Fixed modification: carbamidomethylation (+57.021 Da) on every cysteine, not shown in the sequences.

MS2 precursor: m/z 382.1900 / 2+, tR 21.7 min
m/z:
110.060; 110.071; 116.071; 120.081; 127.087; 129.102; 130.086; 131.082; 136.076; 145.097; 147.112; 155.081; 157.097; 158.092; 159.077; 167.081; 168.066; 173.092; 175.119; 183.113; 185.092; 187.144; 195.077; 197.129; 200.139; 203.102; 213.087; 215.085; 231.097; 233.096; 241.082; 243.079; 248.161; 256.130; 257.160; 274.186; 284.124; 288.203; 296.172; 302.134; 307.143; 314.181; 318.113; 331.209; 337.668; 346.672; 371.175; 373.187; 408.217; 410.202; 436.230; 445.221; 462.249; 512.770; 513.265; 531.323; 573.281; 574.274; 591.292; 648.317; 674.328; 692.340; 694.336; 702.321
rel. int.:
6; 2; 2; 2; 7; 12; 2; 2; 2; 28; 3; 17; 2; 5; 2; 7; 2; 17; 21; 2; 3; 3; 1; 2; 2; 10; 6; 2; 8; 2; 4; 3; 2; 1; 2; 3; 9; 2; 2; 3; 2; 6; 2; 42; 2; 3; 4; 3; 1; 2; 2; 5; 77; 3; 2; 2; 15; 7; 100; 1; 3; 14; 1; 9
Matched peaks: internal GV-CO (129.102), a2 (145.097), b2-H2O (155.081), internal GV (157.097), y1-NH3 (158.092), b2 (173.092), y1 (175.119), internal TE-CO (203.102), internal TE-H2O (213.087), internal TE (231.097), y2-NH3 (257.160), y2 (274.186), b3-H2O (284.124), b3 (302.134), y3-NH3 (314.181), internal EMG (318.113), y3 (331.209), y6-H2O^2 (337.668), y6^2 (346.672), parent-H2O^2 (373.187), y4-NH3 (445.221), y4 (462.249), y5-H2O (573.281), y5 (591.292), y6-H2O (674.328), y6 (692.340)
Proposed sequence: ATEMGVR (99%)
Mods: none | Calculated mass: 762.3694 Da | Backbone bonds with an ion: 6 of 6 | Taxon: Homo sapiens | Order not shown by the fragments: none

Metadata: The sample was prepared from Homo sapiens. The peptides come from proteins digested with trypsin. These are HCD spectra.